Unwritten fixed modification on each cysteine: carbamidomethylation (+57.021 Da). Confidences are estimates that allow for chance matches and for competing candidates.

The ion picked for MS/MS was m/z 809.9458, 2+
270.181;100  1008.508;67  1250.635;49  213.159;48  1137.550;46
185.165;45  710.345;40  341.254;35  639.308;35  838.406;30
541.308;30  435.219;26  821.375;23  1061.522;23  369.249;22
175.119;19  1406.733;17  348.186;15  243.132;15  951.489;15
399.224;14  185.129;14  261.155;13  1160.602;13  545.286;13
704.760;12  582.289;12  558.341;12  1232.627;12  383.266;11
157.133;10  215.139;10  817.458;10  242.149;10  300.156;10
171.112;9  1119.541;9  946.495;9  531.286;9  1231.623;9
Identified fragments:
b3 270.181
y11 1008.508
y13 1250.635
b2 213.159
y12 1137.550
a2 185.165
y8 710.345
a4 341.254
y7 639.308
y9 838.406
y5 435.219
y9-NH3 821.375
b4 369.249
y15 1406.733
y4 348.186
internal LE 243.132
y10 951.489
internal GVLE 399.224
y3 261.155
y6 582.289
y13-H2O 1232.627
internal LGVL 383.266
internal LE-CO 215.139
internal IQ 242.149
internal LEG 300.156
internal LG 171.112
y12-H2O 1119.541
Sequences that fit: {"VLGVLEGIQAGFSSGGK": "very high"}
Mods: none; Elemental formula: C72H119N19O23; Monoisotopic mass: 1617.8726 Da; Error: +2.7 ppm; Matched intensity: 80%; Cleavages seen: 13 of 16; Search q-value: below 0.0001; Protein: Catalase-peroxidase (katG, Q5LLG6); Position in protein: 512-528; Taxon: Ruegeria pomeroyi; Order not shown by the fragments: V1-L2, G15-K17

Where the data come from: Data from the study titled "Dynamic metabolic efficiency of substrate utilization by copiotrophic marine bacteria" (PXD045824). Organisms in this study: Alteromonas macleodii and Ruegeria pomeroyi DSS-3. Sample details: strain: DSS-3; material: cells; medium: glucose + acetate. Proteins were proteolysed with trypsin. The measurements were made on Orbitrap Fusion.